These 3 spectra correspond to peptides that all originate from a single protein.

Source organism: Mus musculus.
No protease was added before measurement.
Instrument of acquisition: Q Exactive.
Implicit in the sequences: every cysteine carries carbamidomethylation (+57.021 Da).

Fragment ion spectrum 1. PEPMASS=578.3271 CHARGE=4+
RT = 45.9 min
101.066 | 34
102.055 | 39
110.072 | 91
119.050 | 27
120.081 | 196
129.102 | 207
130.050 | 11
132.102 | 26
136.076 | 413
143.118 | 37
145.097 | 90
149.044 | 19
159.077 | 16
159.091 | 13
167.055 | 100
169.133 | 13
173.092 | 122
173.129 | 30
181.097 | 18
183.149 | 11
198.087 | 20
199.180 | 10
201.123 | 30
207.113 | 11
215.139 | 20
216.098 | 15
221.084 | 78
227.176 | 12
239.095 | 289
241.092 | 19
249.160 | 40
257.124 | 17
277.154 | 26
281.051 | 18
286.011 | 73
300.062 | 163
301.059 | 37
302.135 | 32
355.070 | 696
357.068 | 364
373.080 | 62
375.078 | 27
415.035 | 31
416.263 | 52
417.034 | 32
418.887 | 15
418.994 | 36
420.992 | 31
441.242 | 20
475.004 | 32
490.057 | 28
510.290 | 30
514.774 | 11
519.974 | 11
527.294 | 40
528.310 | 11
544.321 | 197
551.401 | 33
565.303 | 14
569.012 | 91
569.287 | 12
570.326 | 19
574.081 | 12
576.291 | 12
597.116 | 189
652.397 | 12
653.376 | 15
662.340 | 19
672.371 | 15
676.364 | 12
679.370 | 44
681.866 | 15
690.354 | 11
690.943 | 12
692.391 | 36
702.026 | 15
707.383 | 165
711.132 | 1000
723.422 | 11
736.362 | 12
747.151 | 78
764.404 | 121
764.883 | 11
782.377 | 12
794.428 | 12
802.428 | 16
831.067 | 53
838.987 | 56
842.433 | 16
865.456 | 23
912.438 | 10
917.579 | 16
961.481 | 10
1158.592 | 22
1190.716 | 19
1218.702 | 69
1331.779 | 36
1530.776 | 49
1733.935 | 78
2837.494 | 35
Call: TAELKSKAILYLNTGYQRQL (prob. 99%)
Peaks accounted for:
ion	m/z
immonium E	102.055
y1	132.102
immonium Y	136.076
a2	145.097
b2	173.092
b3	302.135
y3	416.263
y4-NH3	527.294
y4	544.321
YQRQ internal	576.291
y5-NH3	690.354
y5	707.383
b13++	723.422
y6	764.404
y7	865.456
y8-H2O	961.481
a11	1190.716
b11	1218.702

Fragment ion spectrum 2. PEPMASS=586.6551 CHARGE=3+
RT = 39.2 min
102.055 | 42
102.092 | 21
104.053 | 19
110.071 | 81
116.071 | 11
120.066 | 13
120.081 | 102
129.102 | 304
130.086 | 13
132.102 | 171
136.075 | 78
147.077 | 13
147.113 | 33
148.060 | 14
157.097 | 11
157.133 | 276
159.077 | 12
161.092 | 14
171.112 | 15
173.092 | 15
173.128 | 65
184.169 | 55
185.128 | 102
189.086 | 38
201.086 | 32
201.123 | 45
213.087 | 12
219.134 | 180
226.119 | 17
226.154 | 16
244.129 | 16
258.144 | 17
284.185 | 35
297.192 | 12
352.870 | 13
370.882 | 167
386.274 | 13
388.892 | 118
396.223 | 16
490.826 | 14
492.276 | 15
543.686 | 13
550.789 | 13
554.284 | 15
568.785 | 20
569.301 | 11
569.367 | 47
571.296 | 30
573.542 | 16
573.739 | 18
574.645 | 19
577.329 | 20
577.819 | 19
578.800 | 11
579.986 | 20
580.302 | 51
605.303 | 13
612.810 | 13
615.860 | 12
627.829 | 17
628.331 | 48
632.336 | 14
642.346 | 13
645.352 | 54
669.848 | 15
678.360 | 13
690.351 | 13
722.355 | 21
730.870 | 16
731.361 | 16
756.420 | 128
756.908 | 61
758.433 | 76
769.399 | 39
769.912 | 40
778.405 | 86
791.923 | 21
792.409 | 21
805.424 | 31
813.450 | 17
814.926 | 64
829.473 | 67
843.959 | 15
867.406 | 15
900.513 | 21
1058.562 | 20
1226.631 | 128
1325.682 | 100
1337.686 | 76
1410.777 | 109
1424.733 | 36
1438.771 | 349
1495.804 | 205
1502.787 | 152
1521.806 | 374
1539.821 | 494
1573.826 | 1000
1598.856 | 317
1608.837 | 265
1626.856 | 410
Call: ALAGNQERRTEVLTSL (prob. 99%)
Peaks accounted for:
ion	m/z
immonium E	102.055
y1	132.102
a2	157.133
TS-CO internal	161.092
b2	185.128
TS internal	189.086
y2-H2O	201.123
y2	219.134
b11-NH3++	605.303
y14-H2O++	778.405
b15-NH3++	805.424
y15++	843.959
y8-H2O	900.513
b11	1226.631
b12	1325.682
a13	1410.777
b13	1438.771
y13	1502.787
b14-H2O	1521.806
b14	1539.821
y14	1573.826
a15	1598.856
b15-H2O	1608.837
b15	1626.856

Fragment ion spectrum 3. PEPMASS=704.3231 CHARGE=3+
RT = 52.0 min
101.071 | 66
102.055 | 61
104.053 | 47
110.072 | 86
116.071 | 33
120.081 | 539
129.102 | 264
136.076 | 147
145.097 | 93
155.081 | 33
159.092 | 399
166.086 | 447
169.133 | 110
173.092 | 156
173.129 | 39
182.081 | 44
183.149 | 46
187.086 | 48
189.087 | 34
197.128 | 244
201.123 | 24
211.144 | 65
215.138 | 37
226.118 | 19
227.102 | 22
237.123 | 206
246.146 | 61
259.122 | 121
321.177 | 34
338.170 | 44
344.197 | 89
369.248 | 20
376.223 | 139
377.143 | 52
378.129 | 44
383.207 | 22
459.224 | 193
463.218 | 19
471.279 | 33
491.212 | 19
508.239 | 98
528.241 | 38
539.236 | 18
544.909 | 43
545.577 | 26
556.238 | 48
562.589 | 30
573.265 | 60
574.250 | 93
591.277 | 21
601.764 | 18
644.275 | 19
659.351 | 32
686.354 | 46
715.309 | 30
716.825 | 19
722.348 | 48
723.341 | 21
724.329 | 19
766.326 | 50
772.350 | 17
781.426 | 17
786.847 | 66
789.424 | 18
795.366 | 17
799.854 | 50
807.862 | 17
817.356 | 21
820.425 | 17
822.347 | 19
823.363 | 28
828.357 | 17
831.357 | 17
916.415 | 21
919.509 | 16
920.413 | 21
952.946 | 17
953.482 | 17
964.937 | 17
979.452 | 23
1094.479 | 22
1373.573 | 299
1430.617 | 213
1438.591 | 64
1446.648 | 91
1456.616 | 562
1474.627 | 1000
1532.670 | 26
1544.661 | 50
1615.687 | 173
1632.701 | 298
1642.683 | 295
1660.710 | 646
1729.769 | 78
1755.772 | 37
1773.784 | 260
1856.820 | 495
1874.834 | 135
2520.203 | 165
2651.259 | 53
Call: STFGEHRGNSEGNTWLTAF (prob. 99%)
Peaks accounted for:
ion	m/z
immonium E	102.055
immonium H	110.072
immonium F	120.081
TA-CO internal	145.097
TA-H2O internal	155.081
immonium W	159.092
y1	166.086
TA internal	173.092
b2	189.087
LT-H2O internal	197.128
LT internal	215.138
y2	237.123
y3	338.170
b10-H2O++	528.241
b11++	601.764
y14++	795.366
b15-NH3++	822.347
y17-H2O++	952.946
b18-NH3++	964.937
b13	1373.573
b14-H2O	1456.616
b14	1474.627
a15	1632.701
b15-H2O	1642.683
b15	1660.710
b16-H2O	1755.772
b16	1773.784
b17-H2O	1856.820
b17	1874.834

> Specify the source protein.
Alpha-2-macroglobulin (A2M, Q7SIH1, Bos taurus).